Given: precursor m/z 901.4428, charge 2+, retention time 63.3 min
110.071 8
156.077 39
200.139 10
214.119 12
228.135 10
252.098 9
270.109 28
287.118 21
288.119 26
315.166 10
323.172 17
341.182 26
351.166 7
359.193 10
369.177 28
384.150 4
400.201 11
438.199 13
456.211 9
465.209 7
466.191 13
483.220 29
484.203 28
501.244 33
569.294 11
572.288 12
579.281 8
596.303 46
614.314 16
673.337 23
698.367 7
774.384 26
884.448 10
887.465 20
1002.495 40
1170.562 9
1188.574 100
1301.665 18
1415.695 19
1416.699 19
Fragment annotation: 110.07 = H immonium, 156.08 = y1, 200.14 = int NI-CO, 214.12 = int VN, 228.14 = int NI, 270.11 = b3-H2O, 287.12 = y2, 288.12 = b3, 315.17 = int TVN, 369.18 = b4-H2O, 400.20 = y3, 483.22 = b5-H2O, 484.20 = b5-NH3, 501.24 = y4, 572.29 = y5, 596.30 = b6-H2O, 614.31 = b6, 673.34 = y6, 774.38 = y7, 887.47 = y8, 1002.50 = y9, 1170.56 = y10-H2O, 1188.57 = y10, 1301.67 = y11, 1415.70 = y12, 1416.70 = y12+i
Possible sequences:
- EGTVNIWDLTTATLMH (very high)
Mods: none | Formula: C79H124N20O26S | Intensity explained: 81% | Cleavages seen: 13 of 15 | Source protein: Protein FAN (NSMAF, Q92636) | Location: 784-799 | Taxon: Homo sapiens | Observed mass: 1800.871 Da | Order taken from the database: E1-T3

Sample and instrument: Organism(s): Homo sapiens. Fragmentation method: HCD.